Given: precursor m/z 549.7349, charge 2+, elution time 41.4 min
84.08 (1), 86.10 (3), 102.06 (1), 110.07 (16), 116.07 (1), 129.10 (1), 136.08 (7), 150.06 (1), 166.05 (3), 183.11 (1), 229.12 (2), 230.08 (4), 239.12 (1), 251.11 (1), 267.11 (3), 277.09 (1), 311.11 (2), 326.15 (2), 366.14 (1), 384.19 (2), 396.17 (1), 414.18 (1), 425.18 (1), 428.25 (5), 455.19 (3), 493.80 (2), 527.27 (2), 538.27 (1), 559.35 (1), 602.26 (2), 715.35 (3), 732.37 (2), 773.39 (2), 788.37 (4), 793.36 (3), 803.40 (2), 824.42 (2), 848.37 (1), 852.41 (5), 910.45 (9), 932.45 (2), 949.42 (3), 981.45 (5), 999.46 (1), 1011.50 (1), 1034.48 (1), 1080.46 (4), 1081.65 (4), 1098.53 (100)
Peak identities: imm L/I = 86.10, imm E = 102.06, imm H = 110.07, imm Y = 136.08, y1+ = 150.06, y2+ = 251.11, b2+ = 311.11, y7+ = 788.37, b7+ = 848.37, b8+ = 949.42
First choice: YM[+15.9949]TEGHLTM 90%
PTMs: oxidation on M2 | Monoisotopic mass: 1097.4522 Da | Precursor mass error: +2.8 ppm | Share of listed intensity explained: 17% | Bonds covered: 3 of 8 | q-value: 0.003 | Taxon: Homo sapiens | Measured neutral mass: 1097.455 Da
Probably co-isolated: STHEFLHEV [z=2] - b3+ = 326.15, y3+ = 384.19, b4+ = 455.19, b5+ = 602.26, b6+ = 715.35, y6+ = 773.39, b7+ = 852.41, y7+ = 910.45, b8+ = 981.45, y8+ = 1011.50

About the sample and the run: Biological source: Homo sapiens. Sample conditions: run type: fraction series; strain: SK-N-MC expressing HLA-A*02:01; material: cells; health: Ewing sarcoma; treatment: untreated; extract: HLA class I peptides (bb7.2 immunoprecipitation); fraction: 8. Which protease was used? None; the peptides were measured undigested. MS instrument: Orbitrap Fusion.